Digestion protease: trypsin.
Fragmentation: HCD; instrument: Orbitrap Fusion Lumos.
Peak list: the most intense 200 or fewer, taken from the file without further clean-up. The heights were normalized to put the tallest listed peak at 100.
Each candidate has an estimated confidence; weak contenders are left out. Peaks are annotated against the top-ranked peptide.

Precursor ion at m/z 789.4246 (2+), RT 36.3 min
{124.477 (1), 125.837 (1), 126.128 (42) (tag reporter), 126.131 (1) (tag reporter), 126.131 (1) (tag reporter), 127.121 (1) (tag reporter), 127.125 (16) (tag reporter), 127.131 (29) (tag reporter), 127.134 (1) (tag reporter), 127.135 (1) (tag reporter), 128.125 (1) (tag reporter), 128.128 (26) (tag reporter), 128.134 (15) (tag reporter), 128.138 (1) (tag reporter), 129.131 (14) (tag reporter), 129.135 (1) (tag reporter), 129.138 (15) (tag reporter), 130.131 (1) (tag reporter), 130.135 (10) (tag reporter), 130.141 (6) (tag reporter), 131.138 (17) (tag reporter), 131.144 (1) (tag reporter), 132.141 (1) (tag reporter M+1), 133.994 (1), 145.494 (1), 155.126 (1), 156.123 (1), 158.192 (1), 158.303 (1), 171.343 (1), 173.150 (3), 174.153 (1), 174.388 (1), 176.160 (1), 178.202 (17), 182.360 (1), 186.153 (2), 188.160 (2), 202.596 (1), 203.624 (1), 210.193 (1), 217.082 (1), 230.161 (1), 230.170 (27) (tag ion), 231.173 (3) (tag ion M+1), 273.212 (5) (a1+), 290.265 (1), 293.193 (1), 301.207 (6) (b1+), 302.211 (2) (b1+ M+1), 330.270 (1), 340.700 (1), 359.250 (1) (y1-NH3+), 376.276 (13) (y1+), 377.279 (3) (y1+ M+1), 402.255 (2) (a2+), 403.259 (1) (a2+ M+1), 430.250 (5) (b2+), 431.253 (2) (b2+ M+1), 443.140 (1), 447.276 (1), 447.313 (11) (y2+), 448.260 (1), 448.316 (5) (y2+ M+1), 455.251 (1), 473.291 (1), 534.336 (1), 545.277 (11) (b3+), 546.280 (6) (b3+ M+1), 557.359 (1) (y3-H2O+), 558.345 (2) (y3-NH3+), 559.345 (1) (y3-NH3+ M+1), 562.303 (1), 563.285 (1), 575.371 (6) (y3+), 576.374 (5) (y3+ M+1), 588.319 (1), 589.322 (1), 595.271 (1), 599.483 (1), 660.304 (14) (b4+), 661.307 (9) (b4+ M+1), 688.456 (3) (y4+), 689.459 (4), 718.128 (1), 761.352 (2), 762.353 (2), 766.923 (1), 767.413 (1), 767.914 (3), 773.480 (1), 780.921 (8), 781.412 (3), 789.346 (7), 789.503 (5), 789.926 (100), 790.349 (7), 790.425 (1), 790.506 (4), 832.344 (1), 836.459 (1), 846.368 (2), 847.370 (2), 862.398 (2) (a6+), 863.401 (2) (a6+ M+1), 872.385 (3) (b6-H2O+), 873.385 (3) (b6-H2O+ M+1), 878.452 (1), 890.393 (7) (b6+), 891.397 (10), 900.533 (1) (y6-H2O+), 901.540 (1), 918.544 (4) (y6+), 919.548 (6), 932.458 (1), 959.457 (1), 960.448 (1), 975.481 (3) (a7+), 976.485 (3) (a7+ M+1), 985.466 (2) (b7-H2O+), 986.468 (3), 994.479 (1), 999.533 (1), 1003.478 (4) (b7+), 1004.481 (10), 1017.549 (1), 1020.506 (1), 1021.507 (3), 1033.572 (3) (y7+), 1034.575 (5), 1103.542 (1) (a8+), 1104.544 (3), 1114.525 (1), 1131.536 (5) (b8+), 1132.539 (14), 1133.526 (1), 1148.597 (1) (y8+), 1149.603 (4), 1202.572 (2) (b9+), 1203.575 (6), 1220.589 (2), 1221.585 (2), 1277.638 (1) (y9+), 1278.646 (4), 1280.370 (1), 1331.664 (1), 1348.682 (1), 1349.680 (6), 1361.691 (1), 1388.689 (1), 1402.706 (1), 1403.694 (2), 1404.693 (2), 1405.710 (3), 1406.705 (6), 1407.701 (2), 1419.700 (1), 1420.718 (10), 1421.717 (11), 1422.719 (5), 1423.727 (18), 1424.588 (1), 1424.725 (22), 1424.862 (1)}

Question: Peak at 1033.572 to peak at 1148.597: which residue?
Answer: They sit 115.025 apart, and that matches aspartate (D) (residue mass 115.027).

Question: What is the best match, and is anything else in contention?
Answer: (+229.16)-AEDDETLQAK(+229.16), firm, 99%

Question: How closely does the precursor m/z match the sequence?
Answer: We calculate m/z 789.4248, so the error is -0.2 ppm.